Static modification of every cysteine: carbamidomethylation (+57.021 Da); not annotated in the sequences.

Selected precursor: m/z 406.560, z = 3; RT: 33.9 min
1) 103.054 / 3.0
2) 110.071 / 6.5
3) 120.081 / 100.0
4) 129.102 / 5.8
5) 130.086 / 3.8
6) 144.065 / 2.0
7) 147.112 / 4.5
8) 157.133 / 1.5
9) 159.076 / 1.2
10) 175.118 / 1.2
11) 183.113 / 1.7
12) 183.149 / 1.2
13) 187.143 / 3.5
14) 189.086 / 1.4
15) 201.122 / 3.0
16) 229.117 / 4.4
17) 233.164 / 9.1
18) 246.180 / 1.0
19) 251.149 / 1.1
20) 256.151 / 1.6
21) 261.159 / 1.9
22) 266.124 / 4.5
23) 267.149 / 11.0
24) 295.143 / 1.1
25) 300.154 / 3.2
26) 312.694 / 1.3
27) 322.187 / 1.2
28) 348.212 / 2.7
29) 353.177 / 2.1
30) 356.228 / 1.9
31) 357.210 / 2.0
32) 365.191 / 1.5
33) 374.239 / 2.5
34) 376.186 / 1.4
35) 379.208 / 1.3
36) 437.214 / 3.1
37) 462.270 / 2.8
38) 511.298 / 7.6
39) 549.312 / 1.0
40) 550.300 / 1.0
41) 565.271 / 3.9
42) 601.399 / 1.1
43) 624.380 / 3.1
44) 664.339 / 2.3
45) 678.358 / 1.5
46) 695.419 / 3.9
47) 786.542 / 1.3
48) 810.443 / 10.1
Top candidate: FFLDALHQVK (prob. 0.99)
Chemical formula: C59H88N14O14; Theoretical neutral mass: 1216.6604 Da; Bonds covered: 8 of 9; Precursor neutral mass: 1216.658 Da; Residues the ladder does not order: none
Matched peaks: 110.07 imm H, 120.08 imm F, 129.10 y1-H2O+, 130.09 y1-NH3+, 147.11 y1+, 201.12 LD-CO internal, 229.12 LD internal, 233.16 FL-CO internal, 246.18 y2+, 251.15 LH internal, 256.15 y4++, 261.16 FL internal, 266.12 HQ internal, 267.15 a2+, 295.14 b2+, 300.15 LDA internal, 312.69 y5++, 322.19 ALH internal, 348.21 y6++, 356.23 y3-H2O+, 357.21 y3-NH3+, 365.19 HQV internal, 374.24 y3+, 376.19 FLD internal, 379.21 LHQ internal, 437.21 DALH internal, 462.27 y8++, 511.30 y4+, 624.38 y5+, 695.42 y6+, 810.44 y7+

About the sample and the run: The biological material was derived from Homo sapiens. The sample: material: ejaculated spermatozoa. The sample was digested using trypsin. Which fragmentation method? HCD.